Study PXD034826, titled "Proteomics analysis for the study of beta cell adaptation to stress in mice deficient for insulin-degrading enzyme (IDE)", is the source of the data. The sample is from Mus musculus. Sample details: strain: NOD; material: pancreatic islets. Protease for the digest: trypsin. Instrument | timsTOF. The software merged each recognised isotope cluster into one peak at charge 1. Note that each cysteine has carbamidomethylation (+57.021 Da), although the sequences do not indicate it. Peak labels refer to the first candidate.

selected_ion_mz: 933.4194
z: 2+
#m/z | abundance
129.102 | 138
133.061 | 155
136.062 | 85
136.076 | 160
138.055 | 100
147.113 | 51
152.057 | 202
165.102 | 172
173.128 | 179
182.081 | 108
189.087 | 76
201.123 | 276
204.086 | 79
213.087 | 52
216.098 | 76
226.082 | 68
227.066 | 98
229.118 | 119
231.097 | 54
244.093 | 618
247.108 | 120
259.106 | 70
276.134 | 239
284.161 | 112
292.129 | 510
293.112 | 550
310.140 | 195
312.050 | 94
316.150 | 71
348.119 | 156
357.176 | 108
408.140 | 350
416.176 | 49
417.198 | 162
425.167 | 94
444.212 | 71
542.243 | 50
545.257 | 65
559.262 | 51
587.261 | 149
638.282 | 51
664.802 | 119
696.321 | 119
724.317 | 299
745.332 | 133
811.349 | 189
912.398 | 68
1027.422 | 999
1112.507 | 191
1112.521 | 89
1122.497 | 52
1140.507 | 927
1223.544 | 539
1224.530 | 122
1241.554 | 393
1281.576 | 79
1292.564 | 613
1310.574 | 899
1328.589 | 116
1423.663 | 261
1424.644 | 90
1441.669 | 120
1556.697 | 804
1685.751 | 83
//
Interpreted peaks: Imm-Y (136.08) | SL-CO internal (173.13) | y1 (182.08) | ST internal (189.09) | SL internal (201.12) | QS internal (216.10) | DI internal (229.12) | DQ internal (244.09) | b2-NH3 (259.11) | b2 (276.13) | y2-H2O (292.13) | y2-NH3 (293.11) | y2 (310.14) | SLD internal (316.15) | LDQ internal (357.18) | y3-NH3 (408.14) | STDI internal (417.20) | y3 (425.17) | SLDQ internal (444.21) | a5 (559.26) | b5 (587.26) | b12^2 (664.80) | a6 (696.32) | b6 (724.32) | b7 (811.35) | b8 (912.40) | b9 (1027.42) | a10 (1112.51) | b10-H2O (1122.50) | b10 (1140.51) | b11-H2O (1223.54) | b11-NH3 (1224.53) | b11 (1241.55) | b12-H2O (1310.57) | b12 (1328.59) | b13-H2O (1423.66) | b13-NH3 (1424.64) | b13 (1441.67) | b14 (1556.70)
Interpretation: FQSSHHSTDITSLDQY, confident
Modifications: none
Molecular formula: C80H116N22O30
Theoretical neutral mass: 1864.8228 Da
Precursor error: +0.8 ppm
Share of listed intensity explained: 78%
Protein match: Endoplasmin (Hsp90b1, P08113)
Position in protein: 512-527
Species: Mus musculus
Specificity: one end was not made by the enzyme
Residues whose order the peaks leave open: F1-Q2, S3-H5